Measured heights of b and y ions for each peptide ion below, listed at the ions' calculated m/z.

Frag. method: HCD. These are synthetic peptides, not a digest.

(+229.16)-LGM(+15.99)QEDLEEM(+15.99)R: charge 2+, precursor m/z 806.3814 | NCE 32
175.119/71 <y1>
322.154/72 <y2>
343.254/95 <b1>
400.276/28 <b2>
451.197/35 <y3>
547.311/15 <b3>
580.240/5 <y4>
675.370/11 <b4>
693.324/86 <y5>
804.412/18 <b5>
808.351/17 <y6>
919.439/100 <b6>
937.393/5 <y7>
1032.523/23 <b7>
1065.452/9 <y8>
1161.566/42 <b8>
1269.509/12 <y10>
1290.609/54 <b9>
1437.644/6 <b10>

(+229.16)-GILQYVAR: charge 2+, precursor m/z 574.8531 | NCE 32
175.119/100 <y1>
246.156/9 <y2>
287.192/16 <b1>
345.224/5 <y3>
400.276/35 <b2>
508.288/7 <y4>
513.360/25 <b3>
636.346/11 <y5>
641.418/86 <b4>
749.430/31 <y6>
804.482/92 <b5>
862.515/12 <y7>
903.550/50 <b6>
974.587/45 <b7>

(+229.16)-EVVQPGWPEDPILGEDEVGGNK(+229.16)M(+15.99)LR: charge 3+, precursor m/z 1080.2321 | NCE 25
685.408/50 <b4>
937.006/100 <y15 2+>
1025.562/25 <b7>
1277.644/50 <y21 2+>
1366.684/50 <b10>

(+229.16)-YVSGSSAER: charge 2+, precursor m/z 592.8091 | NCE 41
175.119/100 <y1>
492.302/70 <b2>
579.334/28 <b3>
606.284/6 <y6>
636.355/20 <b4>
693.316/28 <y7>
723.387/20 <b5>
810.419/28 <b6>
881.457/8 <b7>
1010.499/22 <b8>